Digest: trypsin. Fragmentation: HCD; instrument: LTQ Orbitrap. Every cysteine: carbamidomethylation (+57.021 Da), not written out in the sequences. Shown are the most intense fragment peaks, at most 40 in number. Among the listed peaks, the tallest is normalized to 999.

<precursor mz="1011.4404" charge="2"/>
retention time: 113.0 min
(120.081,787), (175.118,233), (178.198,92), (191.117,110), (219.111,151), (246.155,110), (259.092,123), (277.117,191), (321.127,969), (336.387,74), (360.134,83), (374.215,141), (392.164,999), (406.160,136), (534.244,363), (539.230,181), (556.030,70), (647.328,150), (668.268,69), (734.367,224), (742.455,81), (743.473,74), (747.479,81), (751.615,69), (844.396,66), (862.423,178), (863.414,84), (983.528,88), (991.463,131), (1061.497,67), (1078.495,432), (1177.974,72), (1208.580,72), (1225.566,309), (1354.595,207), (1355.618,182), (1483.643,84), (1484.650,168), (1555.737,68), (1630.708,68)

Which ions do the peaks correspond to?
120.08 is F immonium, 175.12 is y1, 191.12 is int FA-CO, 219.11 is int FA, 246.16 is y2, 259.09 is int EE, 277.12 is int FE, 321.13 is b2, 360.13 is int CQA, 374.22 is y3, 392.16 is b3, 406.16 is int FEE, 534.24 is y4, 539.23 is b4, 647.33 is y5, 668.27 is b5, 734.37 is y6, 844.40 is y7-H2O, 862.42 is y7, 991.46 is y8, 1078.50 is y9, 1225.57 is y10, 1354.60 is y11, 1483.64 is y12, 1630.71 is y13

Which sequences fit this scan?
(ac)-MFAFEEFSEQSICQAR - secure, 99%

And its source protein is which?
Ena/VASP-like protein (Evl, F8WJB9), residues 1 to 16.

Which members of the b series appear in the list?
b2, b3, b4 and b5.

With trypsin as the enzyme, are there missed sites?
No.

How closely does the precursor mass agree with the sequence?
Theoretical m/z = 1011.4402, thus error = +0.2 ppm.